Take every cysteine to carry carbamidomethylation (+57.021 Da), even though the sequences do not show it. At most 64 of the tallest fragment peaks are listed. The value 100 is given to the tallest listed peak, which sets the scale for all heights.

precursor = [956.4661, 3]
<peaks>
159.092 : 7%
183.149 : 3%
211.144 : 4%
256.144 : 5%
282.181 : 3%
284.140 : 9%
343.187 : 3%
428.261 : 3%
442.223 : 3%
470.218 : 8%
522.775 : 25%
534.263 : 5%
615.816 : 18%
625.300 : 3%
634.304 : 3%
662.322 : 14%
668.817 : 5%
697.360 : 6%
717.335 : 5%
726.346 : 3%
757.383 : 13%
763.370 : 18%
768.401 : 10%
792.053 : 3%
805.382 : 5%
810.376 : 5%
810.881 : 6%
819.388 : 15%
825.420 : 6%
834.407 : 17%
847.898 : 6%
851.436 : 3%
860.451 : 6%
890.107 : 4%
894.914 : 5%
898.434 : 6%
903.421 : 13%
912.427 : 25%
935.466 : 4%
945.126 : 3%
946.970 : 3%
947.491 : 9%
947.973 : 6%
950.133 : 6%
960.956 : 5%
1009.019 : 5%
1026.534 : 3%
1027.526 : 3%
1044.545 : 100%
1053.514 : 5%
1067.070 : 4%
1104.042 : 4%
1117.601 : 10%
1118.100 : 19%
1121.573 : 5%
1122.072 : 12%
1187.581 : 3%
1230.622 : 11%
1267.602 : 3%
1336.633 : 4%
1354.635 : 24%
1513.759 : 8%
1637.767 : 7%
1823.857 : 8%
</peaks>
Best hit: RLSAGPDAGPSGNSSPWWPLATGAGNTSR
Match confidence: 0.99
Theoretical neutral mass: 2866.3747 Da; Precursor mass error: +0.6 ppm; Backbone bonds with an ion: 14 of 28
Peak labels: y5 (534.26) | y7 +GA (662.32) | y8 +T (763.37) | y9 +A (834.41) | y10 +L (947.49) | y11 +P (1044.55) | y11^2 (522.78) | y12 +W (1230.62) | y12^2 (615.82) | y14 +PW (1513.76) | y14^2 (757.38) | b4 (428.26) | b7 +GPD (697.36) | b8 +A (768.40) | b9 +G (825.42) | b14 (1267.60) | b14^2 (634.30) | b15 +S (1354.64) | b16^2 +P (726.35) | b17 +W (1637.77) | b17^2 (819.39) | b18 +W (1823.86) | b18^2 (912.43) | b19^2 +P (960.96) | y11-18 (1026.53) | y11-17 (1027.53) | b14-18^2 (625.30) | b15-18 (1336.63) | b15-18^2 (668.82) | b16-18^2 (717.34) | b17-18^2 (810.38) | b17-17^2 (810.88) | b18-18^2 (903.42) | PL-28 internal (183.15) | PL internal (211.14) | PW-28 internal (256.14) | PLA internal (282.18) | PW internal (284.14) | PWW internal (470.22) | immonium W (159.09)

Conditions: The sample: run type: standard. Fragmentation method: HCD. Sample: chemically synthesised peptides.